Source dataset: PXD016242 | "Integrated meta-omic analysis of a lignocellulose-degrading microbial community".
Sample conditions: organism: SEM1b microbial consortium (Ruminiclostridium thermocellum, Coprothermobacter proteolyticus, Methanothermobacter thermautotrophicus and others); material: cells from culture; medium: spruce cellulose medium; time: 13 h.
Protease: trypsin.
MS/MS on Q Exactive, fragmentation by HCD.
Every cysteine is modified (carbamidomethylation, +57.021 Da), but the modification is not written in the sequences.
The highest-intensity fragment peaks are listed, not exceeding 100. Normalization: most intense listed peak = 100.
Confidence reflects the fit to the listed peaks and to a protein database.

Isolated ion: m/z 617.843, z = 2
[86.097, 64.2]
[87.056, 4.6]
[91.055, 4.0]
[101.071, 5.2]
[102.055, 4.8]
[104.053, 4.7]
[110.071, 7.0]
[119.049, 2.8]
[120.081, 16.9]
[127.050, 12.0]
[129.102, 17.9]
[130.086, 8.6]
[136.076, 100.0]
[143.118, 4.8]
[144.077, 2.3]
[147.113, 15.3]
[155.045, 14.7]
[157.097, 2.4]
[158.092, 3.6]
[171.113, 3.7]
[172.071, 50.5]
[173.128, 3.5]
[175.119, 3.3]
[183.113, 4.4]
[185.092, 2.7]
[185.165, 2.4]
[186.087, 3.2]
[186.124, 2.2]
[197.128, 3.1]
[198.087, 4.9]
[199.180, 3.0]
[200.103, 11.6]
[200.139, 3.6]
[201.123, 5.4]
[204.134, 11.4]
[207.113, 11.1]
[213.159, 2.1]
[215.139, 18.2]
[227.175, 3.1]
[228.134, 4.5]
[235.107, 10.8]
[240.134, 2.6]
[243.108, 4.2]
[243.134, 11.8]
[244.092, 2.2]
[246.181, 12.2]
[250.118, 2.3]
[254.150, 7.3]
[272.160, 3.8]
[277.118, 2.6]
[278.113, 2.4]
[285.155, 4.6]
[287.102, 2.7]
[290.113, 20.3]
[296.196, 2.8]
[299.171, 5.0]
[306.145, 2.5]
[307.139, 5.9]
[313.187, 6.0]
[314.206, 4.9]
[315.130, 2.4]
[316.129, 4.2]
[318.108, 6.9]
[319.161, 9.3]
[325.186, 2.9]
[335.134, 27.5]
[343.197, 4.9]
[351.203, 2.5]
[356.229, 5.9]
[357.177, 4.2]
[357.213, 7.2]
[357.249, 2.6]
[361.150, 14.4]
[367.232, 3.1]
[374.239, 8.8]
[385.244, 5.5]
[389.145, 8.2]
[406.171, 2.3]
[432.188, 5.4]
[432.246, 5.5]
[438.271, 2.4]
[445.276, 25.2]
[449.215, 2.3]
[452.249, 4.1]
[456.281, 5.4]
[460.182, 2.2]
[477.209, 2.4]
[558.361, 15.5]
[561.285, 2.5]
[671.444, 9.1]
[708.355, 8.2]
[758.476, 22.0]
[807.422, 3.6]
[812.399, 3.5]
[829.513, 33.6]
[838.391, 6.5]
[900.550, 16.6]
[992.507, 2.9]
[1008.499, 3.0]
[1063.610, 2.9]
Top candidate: GNYAASLIAQVK - almost certain, 99%
Chemical formula: C55H91N15O17
Theoretical neutral mass: 1233.6717 Da
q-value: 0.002
Labelled peaks:
147.11 → y1
246.18 → y2
374.24 → y3
445.28 → y4
558.36 → y5
671.44 → y6
758.48 → y7
829.51 → y8
900.55 → y9
1063.61 → y10
172.07 → b2
335.13 → b3
406.17 → b4
477.21 → b5
129.10 → y1-H2O
130.09 → y1-NH3
356.23 → y3-H2O
357.21 → y3-NH3
155.05 → b2-NH3
318.11 → b3-NH3
389.15 → b4-NH3
460.18 → b5-NH3
144.08 → a2
307.14 → a3
449.22 → a5
173.13 → int. SL-CO
183.11 → int. SL-H2O
199.18 → int. LI-CO
200.10 → int. AQ
200.14 → int. QV-CO
201.12 → int. SL
207.11 → int. YA-CO
227.18 → int. LI
228.13 → int. QV
235.11 → int. YA
250.12 → int. NY-CO
254.15 → int. ASL-H2O
272.16 → int. ASL
278.11 → int. NY
296.20 → int. SLI-H2O
299.17 → int. AQV
306.15 → int. YAA
313.19 → int. IAQ
314.21 → int. SLI
343.20 → int. AASL
385.24 → int. ASLI
86.10 → imm. L/I
87.06 → imm. N
101.07 → imm. Q
136.08 → imm. Y